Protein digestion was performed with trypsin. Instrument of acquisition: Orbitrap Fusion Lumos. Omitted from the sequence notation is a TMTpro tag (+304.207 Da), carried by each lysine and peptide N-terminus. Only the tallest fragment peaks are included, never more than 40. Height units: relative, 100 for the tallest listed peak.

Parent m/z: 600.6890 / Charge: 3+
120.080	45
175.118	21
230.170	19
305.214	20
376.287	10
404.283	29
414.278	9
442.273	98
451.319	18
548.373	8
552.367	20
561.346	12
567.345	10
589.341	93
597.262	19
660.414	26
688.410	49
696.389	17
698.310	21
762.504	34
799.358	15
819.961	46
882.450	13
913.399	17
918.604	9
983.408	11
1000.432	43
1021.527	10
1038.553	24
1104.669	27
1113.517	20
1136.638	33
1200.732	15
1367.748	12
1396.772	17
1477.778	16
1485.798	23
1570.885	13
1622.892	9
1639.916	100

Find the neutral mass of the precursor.
The neutral mass is 1799.045 Da, from (m/z − 1.00728) × 3.

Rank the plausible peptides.
VYEGERPLTK
ID confidence: confident
Alternatives: -

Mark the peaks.
- 451.319: y(1)
- 552.367: y(2)
- 762.504: y(4)
- 918.604: y(5)
- 1104.669: y(7)
- 1396.772: y(9)
- 404.283: b(1)
- 567.345: b(2)
- 696.389: b(3)
- 882.450: b(5)
- 1038.553: b(6)
- 1021.527: b(6)-NH3
- 376.287: a(1)
- 305.214: intact tag

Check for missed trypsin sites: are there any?
There are none.

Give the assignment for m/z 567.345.
You are looking at b(2) at m/z 567.345, which corresponds to the first 2 residues (VY), charge 1+.